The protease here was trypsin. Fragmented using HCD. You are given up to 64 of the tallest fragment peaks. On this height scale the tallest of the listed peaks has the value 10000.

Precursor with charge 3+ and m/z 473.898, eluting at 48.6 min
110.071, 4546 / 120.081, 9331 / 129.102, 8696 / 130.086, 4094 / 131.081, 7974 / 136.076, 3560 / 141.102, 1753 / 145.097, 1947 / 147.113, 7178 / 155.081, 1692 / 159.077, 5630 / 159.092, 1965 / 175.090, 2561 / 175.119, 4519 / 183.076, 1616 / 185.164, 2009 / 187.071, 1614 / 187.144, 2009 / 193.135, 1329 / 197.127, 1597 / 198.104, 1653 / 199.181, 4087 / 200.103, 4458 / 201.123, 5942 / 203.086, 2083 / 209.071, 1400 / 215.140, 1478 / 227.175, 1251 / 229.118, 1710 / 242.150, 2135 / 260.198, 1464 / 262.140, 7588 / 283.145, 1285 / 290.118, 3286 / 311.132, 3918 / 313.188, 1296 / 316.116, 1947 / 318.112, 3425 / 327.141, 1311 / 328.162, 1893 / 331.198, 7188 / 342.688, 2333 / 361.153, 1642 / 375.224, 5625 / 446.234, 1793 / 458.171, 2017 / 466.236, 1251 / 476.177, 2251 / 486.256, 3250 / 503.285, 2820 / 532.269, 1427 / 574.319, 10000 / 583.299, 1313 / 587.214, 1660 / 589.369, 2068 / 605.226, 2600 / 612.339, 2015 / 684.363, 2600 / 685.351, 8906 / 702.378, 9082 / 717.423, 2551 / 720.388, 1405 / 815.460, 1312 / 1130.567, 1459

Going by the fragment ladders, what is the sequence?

Precursor: m/z 473.898; charge: 3+; neutral mass: 1418.672 Da.

y-ion ladder, read starting at the C-terminus, from H2O plus a proton (19.018):
y1 147.113: +128.095 = K
y2 262.140: +115.027 = D
y3 375.224: +113.084 = L/I
y4 503.285: +128.061 = Q
y5 574.319: +71.034 = A
y6 702.378: +128.059 = Q
y7 815.460: +113.082 = L/I
y 1130.567: +315.107 = a gap that may be E + W (this step gives no order)
Interval from the last y ion to the full peptide (MH+): 289.11 = an open gap

The b ladder begins at 1.007 (a proton) and is read from the N-terminus:
b2 159.077: +158.070 = a gap that may be A + S, or G + T (this step gives no order)
b3 290.118: +131.041 = M
b4 361.153: +71.035 = A
b5 476.177: +115.024 = D
b6 605.226: +129.049 = E

Result: [158.070 Da]MADELQAQLDK, incomplete where a mass is shown. I and L are not distinguished.

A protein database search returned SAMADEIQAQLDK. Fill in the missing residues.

158.070: SA, 158.069 by calculation
The peptide's calculated mass is 1418.671 Da.

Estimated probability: 99%
Peak annotations: 129.102 is y1-18, 130.086 is y1-17, 131.081 is a2, 147.113 is y1, 159.077 is b2, 175.090 is int AM-28, 187.071 is int AD, 200.103 is int QA, 201.123 is int LD-28, 203.086 is int AM, 229.118 is int LD, 242.150 is int IQ, 262.140 is y2, 290.118 is b3, 313.188 is int IQA, 316.116 is int ADE, 318.112 is int MAD, 328.162 is int QAQ, 342.688 is y6-18^2+, 361.153 is b4, 375.224 is y3, 458.171 is b5-18, 476.177 is b5, 486.256 is y4-17, 503.285 is y4, 574.319 is y5, 587.214 is b6-18, 605.226 is b6, 684.363 is y6-18, 685.351 is y6-17, 702.378 is y6, 815.460 is y7, 1130.567 is y10